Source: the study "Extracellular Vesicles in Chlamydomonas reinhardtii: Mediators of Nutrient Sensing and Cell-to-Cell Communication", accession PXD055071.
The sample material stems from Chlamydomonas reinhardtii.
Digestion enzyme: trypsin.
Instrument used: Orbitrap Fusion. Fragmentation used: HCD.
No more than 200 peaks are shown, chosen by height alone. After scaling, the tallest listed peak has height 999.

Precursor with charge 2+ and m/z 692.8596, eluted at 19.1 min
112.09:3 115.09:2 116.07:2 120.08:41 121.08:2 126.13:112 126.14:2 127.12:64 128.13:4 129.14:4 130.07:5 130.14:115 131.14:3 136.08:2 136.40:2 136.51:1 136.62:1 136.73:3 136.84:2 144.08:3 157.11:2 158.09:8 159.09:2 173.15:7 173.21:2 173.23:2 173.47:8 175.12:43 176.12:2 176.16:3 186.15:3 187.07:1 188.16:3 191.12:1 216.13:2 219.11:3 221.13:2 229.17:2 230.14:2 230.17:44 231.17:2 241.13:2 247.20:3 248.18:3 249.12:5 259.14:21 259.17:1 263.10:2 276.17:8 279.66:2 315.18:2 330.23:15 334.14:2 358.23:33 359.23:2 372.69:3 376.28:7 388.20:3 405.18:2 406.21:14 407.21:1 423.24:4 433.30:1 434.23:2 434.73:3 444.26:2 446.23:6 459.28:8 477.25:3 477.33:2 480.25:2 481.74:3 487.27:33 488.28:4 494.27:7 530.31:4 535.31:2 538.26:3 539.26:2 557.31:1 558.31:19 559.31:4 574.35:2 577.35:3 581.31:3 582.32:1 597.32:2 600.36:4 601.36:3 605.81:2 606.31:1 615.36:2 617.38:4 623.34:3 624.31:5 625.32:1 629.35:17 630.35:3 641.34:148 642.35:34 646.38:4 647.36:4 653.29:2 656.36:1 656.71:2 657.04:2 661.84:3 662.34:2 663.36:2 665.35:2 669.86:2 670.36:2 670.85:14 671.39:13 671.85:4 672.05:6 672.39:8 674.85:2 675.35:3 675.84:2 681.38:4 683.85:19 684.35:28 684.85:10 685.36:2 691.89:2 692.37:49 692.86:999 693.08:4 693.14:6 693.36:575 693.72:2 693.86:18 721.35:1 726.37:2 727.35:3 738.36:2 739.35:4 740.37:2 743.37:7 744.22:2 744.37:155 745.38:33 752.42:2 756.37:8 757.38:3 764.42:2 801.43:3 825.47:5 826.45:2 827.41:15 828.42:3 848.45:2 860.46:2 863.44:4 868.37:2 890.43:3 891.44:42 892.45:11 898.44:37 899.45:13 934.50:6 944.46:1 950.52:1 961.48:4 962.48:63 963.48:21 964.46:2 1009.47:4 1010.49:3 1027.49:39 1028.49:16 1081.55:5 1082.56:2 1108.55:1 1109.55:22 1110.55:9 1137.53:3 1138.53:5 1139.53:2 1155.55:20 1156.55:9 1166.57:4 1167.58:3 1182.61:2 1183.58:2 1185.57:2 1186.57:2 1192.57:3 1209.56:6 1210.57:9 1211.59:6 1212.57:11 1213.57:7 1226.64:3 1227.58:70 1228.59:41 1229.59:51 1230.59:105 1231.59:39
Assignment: [TMT6plex]-QEAADFAFTR (confidence 99%)
Modifications: a TMT 6/10/11-plex tag on the N-terminus | Formula: C59[13C]4H94N15[15N]O19 | Error: +4.4 ppm | Backbone bonds with an ion: 9 of 9 | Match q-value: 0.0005 | Protein match: BRO1 domain-containing protein (CHLRE_01g004350v5, A0A2K3E4X9) | Neutral mass: 1383.705 Da
Interpreted peaks:
- precursor++, 692.86
- precursor++ M+1, 693.36
- b5+, 744.37
- y5+, 641.34
- reporter ion, 130.14
- reporter ion, 126.13
- reporter ion, 127.12
- b7+, 962.48
- intact tag, 230.17
- y1+, 175.12
- b6+, 891.44
- imm F, 120.08
- y9+, 1027.49
- y8+, 898.44
- y5+ M+1, 642.35
- b2+, 487.27
- b1+, 358.23
- b5+ M+1, 745.38
- precursor-NH3++, 684.35
- b8+, 1109.55
- y2-NH3+, 259.14
- b7+ M+1, 963.48
- precursor-H2O++, 683.85
- b3+, 558.31
- precursor++ M+2, 693.86
- b4+, 629.35
- y9+ M+1, 1028.49
- y7+, 827.41
- a1+, 330.23
- y3-NH3+, 406.21
- y8+ M+1, 899.45
- b6+ M+1, 892.45
- precursor-NH3++ M+1, 684.85
- b8+ M+1, 1110.55
- y1-NH3+, 158.09
- a2+, 459.28
- y2+, 276.17
- y6+, 756.37
- y4+, 494.27
- a8+, 1081.55
- FT internal, 249.12
- y9-H2O+, 1009.47
- reporter ion, 129.14
- a6+, 863.44
- y3+, 423.24
- reporter ion, 128.13
- a3+, 530.31
- y6-NH3+, 739.35
- b2+ M+1, 488.28
- b3+ M+1, 559.31
- y7+ M+1, 828.42
- FA internal, 219.11
- b4+ M+1, 630.35
- imm R-NH3, 112.09
- y4-NH3+, 477.25
- reporter ion, 131.14
- b5-NH3+, 727.35
- y5-H2O+, 623.34
- y6+ M+1, 757.38
- a4+, 601.36
- intact tag M+1, 231.17
- precursor-NH3++ M+2, 685.36
- a8+ M+1, 1082.56
- imm F M+1, 121.08
- y1+ M+1, 176.12
- ADF internal, 334.14
- FT-CO internal, 221.13
- b1+ M+1, 359.23
- y6-H2O+, 738.36
- y1-H2O+, 157.11
- AADF internal, 405.18
- DF internal, 263.10
- b5-H2O+, 726.37
- reporter ion, 126.14
- AD internal, 187.07
- y3-NH3+ M+1, 407.21
- FA-CO internal, 191.12
- b7-H2O+, 944.46